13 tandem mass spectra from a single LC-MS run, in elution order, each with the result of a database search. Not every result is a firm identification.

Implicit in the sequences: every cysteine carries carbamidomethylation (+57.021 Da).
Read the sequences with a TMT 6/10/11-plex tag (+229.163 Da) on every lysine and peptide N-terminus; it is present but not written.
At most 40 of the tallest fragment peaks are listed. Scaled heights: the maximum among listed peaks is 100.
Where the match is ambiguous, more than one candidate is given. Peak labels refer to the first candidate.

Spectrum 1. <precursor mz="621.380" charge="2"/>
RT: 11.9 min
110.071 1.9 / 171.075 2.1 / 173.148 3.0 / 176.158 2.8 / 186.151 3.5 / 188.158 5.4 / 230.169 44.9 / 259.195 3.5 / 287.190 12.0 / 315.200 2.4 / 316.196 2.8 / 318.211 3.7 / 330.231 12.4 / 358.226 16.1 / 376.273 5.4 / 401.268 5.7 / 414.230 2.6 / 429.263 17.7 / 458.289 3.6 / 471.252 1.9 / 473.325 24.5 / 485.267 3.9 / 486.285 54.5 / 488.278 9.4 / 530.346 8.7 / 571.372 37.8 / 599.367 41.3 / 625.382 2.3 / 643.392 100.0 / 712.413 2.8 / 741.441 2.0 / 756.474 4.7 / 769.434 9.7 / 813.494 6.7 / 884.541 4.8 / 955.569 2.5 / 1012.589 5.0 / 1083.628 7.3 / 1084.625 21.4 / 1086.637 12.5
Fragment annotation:
376.273 y1 +K
473.325 y2 +P
530.346 y3 +G
316.196 y4²⁺ +T
884.541 y7 +PGV
955.569 y8 +A
287.190 b1 +G
358.226 b2 +A
712.413 b6
769.434 b7 +G
259.195 a1
330.231 a2
741.441 a7
230.169 cleaved tag
First choice: GAPGVTGPK
Assignment confidence: 85%
Other possibilities: something unlisted [15%]
Calculated monoisotopic mass: 1240.7545 Da; Intensity explained: 30%

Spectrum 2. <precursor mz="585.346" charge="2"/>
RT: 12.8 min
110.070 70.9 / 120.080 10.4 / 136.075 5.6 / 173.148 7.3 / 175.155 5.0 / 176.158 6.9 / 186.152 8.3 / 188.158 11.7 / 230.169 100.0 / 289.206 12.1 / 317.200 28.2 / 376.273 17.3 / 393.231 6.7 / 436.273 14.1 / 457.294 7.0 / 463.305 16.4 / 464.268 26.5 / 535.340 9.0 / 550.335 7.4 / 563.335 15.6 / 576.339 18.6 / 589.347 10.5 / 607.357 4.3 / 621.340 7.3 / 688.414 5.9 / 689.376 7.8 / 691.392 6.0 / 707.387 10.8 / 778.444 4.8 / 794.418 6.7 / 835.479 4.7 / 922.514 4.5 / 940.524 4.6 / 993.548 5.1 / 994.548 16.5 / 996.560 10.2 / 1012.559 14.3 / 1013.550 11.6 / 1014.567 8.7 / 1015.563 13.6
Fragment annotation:
376.273 y1 +K
463.305 y2 +S
550.335 y3 +S
607.357 y4 +G
563.335 b3 +VFS
707.387 b5 +GS
794.418 b6 +S
589.347 y4-H2O
689.376 b5-H2O
535.340 a3
576.339 p-H2O²⁺
120.080 imm. F
230.169 cleaved tag
First choice: VFSGSSK
Assignment confidence: 50%
Other possibilities: something unlisted [50%]

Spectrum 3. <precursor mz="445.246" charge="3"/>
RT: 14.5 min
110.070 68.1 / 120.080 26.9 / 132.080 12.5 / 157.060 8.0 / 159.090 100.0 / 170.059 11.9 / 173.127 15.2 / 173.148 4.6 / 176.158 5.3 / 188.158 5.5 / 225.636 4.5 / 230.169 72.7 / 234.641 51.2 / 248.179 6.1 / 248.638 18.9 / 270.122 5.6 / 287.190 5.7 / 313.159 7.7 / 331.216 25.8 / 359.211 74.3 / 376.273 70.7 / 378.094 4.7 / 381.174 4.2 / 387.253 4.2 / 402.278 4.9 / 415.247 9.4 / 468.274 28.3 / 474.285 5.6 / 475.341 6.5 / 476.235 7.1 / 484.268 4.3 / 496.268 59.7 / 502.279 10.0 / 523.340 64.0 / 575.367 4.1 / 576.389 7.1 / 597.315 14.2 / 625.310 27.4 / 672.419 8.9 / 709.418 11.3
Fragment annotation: no ion series assigned
First choice: no peptide assigned

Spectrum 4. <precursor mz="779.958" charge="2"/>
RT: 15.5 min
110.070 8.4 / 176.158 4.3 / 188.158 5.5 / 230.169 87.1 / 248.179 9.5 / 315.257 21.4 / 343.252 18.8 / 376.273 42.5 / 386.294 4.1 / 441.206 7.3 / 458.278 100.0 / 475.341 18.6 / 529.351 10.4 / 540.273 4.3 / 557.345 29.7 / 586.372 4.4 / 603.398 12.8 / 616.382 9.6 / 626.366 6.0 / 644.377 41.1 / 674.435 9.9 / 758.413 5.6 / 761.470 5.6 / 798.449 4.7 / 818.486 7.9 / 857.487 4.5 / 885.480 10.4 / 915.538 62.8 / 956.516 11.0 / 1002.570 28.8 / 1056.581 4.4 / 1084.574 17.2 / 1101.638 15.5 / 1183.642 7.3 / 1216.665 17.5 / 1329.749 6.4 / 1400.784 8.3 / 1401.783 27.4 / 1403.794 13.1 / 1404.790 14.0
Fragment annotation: no ion series assigned
First choice: no confident match

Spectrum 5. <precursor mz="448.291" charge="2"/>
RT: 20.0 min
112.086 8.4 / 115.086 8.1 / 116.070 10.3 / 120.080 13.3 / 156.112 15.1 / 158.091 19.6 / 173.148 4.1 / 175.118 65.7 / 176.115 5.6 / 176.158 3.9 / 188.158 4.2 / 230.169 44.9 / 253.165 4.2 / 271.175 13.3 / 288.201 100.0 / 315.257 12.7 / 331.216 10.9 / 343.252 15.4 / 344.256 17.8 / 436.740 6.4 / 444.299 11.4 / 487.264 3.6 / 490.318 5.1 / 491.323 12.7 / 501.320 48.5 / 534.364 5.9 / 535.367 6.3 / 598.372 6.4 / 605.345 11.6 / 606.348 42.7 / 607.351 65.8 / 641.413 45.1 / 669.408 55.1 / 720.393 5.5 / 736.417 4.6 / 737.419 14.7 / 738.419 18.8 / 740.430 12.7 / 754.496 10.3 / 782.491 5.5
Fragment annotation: no ion series assigned
First choice: unknown

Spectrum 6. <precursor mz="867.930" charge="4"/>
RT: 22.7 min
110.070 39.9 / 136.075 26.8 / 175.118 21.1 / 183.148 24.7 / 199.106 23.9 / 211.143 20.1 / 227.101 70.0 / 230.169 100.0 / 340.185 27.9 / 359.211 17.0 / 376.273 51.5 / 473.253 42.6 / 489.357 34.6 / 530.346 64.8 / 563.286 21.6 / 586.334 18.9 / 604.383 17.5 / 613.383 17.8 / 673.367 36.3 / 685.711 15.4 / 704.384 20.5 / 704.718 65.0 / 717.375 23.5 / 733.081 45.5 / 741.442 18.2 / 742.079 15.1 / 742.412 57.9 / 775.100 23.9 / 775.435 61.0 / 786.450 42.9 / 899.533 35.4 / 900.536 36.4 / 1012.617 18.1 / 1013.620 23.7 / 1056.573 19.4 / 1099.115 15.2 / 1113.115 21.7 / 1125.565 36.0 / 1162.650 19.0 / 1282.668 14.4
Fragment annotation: no ion series assigned
First choice: no peptide assigned

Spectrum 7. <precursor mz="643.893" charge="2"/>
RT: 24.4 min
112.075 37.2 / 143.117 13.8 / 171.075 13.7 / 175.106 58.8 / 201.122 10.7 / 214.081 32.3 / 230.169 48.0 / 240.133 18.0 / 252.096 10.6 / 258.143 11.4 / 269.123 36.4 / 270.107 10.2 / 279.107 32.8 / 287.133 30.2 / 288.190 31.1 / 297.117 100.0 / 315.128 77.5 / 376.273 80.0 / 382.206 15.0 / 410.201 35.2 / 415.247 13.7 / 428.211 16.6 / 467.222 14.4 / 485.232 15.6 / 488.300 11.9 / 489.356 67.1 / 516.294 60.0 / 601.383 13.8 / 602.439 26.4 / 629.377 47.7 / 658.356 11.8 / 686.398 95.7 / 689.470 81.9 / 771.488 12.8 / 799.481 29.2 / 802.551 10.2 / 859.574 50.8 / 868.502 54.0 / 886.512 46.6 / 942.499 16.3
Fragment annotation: no ion series assigned
First choice: not identified

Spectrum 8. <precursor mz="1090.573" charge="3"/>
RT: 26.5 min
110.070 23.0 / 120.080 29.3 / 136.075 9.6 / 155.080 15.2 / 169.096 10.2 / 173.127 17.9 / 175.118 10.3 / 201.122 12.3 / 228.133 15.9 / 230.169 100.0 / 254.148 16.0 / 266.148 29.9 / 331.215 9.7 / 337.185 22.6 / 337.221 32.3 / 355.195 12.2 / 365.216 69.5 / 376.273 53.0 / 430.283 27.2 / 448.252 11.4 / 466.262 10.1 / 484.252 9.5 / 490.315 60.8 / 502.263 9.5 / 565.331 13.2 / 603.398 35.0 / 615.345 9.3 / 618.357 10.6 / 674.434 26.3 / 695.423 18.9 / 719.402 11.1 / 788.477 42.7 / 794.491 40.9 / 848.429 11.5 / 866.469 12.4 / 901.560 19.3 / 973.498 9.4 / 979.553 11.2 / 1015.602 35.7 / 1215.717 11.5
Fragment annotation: no ion series assigned
First choice: no reliable match

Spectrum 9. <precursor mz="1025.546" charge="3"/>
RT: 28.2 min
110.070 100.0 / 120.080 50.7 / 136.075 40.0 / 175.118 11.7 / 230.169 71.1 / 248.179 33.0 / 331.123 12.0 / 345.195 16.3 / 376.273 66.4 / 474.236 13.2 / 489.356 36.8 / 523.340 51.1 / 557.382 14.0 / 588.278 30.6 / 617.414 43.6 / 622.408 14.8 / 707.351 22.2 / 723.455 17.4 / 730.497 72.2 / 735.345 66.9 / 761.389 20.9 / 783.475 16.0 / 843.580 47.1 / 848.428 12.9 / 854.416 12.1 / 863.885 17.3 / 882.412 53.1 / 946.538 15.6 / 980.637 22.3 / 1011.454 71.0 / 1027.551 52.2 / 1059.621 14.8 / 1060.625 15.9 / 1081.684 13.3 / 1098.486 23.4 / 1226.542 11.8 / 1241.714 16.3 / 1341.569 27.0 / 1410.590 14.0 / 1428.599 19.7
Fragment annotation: no ion series assigned
First choice: no reliable match

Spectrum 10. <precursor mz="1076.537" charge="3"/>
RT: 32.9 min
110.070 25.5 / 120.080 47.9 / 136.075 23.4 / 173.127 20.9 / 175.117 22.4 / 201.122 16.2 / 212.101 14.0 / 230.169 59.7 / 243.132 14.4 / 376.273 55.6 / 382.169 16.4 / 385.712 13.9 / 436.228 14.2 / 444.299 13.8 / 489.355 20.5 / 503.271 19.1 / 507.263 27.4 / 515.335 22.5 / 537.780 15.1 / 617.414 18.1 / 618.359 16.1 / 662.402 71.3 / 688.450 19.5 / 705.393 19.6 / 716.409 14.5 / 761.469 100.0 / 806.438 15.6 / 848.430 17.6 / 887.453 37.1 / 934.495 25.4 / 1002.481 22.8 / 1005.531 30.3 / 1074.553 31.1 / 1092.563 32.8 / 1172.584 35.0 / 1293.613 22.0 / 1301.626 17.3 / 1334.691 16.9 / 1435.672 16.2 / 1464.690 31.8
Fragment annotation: no ion series assigned
First choice: no reliable match

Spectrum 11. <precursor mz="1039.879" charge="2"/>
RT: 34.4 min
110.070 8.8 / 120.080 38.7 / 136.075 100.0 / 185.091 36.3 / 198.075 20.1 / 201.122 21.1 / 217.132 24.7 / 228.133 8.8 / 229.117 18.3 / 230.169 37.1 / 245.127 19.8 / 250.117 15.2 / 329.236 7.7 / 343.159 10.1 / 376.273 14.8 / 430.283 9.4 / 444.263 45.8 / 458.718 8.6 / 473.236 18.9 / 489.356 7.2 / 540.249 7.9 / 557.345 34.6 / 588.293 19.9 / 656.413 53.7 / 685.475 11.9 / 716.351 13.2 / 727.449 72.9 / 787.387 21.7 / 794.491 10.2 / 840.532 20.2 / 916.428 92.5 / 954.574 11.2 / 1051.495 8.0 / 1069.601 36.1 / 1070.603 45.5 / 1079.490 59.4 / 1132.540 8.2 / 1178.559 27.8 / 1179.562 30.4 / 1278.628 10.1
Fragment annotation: no ion series assigned
First choice: unidentified

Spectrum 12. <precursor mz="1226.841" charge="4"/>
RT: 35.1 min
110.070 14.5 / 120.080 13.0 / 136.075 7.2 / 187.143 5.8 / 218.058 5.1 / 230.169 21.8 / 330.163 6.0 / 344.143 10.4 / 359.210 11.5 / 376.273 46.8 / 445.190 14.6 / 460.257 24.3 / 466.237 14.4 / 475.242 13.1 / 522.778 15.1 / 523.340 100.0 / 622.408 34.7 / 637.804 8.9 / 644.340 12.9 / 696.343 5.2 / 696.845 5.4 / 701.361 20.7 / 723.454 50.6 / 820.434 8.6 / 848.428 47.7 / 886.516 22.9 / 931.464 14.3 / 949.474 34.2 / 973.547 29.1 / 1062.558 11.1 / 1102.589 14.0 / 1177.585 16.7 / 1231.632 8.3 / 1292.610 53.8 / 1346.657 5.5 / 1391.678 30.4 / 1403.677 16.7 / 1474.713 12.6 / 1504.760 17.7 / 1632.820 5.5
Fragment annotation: no ion series assigned
First choice: no reliable match

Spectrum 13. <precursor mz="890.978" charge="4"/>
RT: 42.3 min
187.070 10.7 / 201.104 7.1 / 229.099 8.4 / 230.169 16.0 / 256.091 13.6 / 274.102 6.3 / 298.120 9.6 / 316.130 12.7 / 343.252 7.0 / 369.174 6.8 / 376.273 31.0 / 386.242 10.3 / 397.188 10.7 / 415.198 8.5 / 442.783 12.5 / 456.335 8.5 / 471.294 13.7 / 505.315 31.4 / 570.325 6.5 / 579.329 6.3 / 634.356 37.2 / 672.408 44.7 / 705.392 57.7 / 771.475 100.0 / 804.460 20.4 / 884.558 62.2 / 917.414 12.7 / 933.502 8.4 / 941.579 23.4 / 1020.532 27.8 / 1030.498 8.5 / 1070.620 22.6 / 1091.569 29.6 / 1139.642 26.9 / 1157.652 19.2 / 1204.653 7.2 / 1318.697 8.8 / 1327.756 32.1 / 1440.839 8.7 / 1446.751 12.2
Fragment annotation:
376.273 y1 +K
505.315 y2 +E
634.356 y3 +E
705.392 y4 +A
804.460 y5 +V
933.502 y6 +E
1020.532 y7 +S
1091.569 y8 +A
1204.653 y9 +I
1318.697 y10 +N
1446.751 y12 +GA
343.252 b1 +L
456.335 b2 +I
672.408 b4 +SE
771.475 b5 +V
884.558 b6 +I
941.579 b7 +G
1070.620 b8 +E
1157.652 b9 +S
1327.756 b11 +LG
1440.839 b12 +I
1139.642 b9-H2O
187.070 int GE
256.091 int GES-H2O
274.102 int GES
415.198 int GIPM(ox)
230.169 cleaved tag
First choice: LISEVIGESLGIPM(ox)SVLMGANIASEVAEEK
Assignment confidence: 55%
Other possibilities: LISEVIGESLGIPMSVLM(ox)GANIASEVAEEK [45%]

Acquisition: They suggest casein labelled with tandem mass tags (TMT) and measured in four runs, possibly as a method or standard test. The protease here was trypsin. The fragments were produced by HCD.